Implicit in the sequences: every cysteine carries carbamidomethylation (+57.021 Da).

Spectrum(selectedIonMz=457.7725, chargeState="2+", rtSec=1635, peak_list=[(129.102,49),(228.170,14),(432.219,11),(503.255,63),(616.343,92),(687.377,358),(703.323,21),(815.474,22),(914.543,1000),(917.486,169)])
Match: VKALADAAR
Estimated probability: 0.99
PTMs: none | Elemental formula: C39H71N13O12 | Mass error: -4.4 ppm | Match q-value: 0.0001 | Source protein: Large ribosomal subunit protein uL18 (rplR, Q3K604) | Position in protein: 102-110 | Residues the ladder does not order: D6-R9
Peak identities:
432.219 y4
503.255 y5
616.343 y6
687.377 y7
815.474 y8
228.170 b2
914.543 precursor

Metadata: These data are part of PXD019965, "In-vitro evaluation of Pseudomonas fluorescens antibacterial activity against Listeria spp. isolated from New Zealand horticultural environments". The sample under study is from Pseudomonas fluorescens. Cultures grown 24 h in BHI broth, pelleted; whole-cell lysates urea-denatured, cysteines alkylated with iodoacetamide, trypsin digested; nanoLC-MS/MS on TripleTOF 6600 with information-dependent acquisition, ProteinPilot search against UniProt P. fluorescens. Peptides were produced with trypsin as the protease. MS instrument: TripleTOF 6600.